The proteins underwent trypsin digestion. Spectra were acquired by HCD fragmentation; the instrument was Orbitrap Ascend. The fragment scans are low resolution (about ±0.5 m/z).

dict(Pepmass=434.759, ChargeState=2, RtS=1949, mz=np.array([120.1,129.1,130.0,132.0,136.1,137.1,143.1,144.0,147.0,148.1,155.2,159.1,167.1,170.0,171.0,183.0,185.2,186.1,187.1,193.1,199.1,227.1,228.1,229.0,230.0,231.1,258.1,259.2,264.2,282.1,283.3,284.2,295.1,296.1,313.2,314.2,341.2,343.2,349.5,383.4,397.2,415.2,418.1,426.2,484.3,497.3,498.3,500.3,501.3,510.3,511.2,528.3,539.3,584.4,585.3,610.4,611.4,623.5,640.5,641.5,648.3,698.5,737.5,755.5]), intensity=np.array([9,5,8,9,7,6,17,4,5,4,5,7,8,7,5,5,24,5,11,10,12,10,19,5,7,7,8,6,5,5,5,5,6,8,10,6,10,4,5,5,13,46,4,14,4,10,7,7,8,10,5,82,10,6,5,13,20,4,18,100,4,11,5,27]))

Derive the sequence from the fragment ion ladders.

The precursor at m/z 434.759 with charge 2+ has a neutral mass of 867.503 Da.

The y series goes from the C-terminus, and its starting value is water plus a proton (19.018):
y(n) 185.2: +166.2 = an open gap
y(n) 314.2: +129.0 = E
y(n) 415.2: +101.0 = T
y(n) 528.3: +113.1 = L/I
y(n) 641.5: +113.2 = L/I
What is left from the last y ion to MH+: 227.0 = perhaps A + R, or K/Q + V, or L/I + N (order unknown)

The b series goes from the N-terminus, and its starting value is a proton (1.007):
b(n) 228.1: +227.1 = perhaps A + R, or K/Q + V, or L/I + N (order unknown)
b(n) 341.2: +113.1 = L/I

Putting the steps together: <227.1>LLTE<166.2>. This is not a full sequence. L = Leu or Ile.

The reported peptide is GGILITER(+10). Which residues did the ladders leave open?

GGI accounts for the 227.1 gap (calc. 227.127).
R(+10) accounts for the 166.2 gap (calc. 166.109).
Peptide mass: 867.505 Da (calculated).

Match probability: 0.99
Assigned peaks:
mz,ion
641.5,y5
528.3,y4
415.2,y3
185.2,y1
228.1,b3
397.2,y3-H2O
510.3,y4-H2O
341.2,b4
167.1,y1-H2O
314.2,y2
737.5,y6-NH3
623.5,y5-H2O